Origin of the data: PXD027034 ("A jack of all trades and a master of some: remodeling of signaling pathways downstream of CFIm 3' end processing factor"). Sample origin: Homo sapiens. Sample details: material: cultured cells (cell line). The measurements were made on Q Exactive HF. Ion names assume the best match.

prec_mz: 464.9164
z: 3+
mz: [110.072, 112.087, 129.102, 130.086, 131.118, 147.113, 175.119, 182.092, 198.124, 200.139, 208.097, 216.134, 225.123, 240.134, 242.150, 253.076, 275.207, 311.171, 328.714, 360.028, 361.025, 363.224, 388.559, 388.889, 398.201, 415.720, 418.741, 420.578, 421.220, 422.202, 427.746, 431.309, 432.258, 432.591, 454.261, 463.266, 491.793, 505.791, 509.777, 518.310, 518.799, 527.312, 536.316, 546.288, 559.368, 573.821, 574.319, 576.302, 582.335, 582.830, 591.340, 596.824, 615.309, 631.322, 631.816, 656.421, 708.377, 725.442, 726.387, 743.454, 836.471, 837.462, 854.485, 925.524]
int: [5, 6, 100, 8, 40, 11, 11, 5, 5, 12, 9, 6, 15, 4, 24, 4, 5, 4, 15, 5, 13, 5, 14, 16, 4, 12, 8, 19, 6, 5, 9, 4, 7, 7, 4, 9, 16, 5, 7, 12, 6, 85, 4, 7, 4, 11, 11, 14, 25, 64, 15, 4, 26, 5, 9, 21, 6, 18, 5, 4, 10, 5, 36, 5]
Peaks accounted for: 129.102 [y1-H2O], 527.312 [y9-H3PO4++], 854.485 [y7-H3PO4], 615.309 [b10-NH3++], 242.150 [b2], 656.421 [y5], 725.442 [y6-H3PO4], 491.793 [y8-H3PO4++], 591.340 [y10-H3PO4++], 328.714 [y5++], 225.123 [b2-NH3], 576.302 [y9++], 200.139 [internal-AK], 147.113 [y1], 631.816 [y10-NH3++], 427.746 [y7-H3PO4++], 130.086 [y1-NH3], 432.591 [precursor-H3PO4+++ isotope], 432.258 [precursor-H3PO4+++], 112.087 [imm(R-NH3)], 363.224 [y6-H3PO4++], 275.207 [y2], 631.322 [y10-H2O++], 559.368 [y4], 431.309 [y3]
Top candidate: LQAKES(+79.97)PQRKK
Posterior probability: 0.99
Modifications: phosphorylation on S6; Chemical formula: C56H102N19O20P; Monoisotopic mass: 1391.7286 Da; Mass error: -0.9 ppm; Source protein: WD repeat-containing protein 43 (WDR43, Q15061)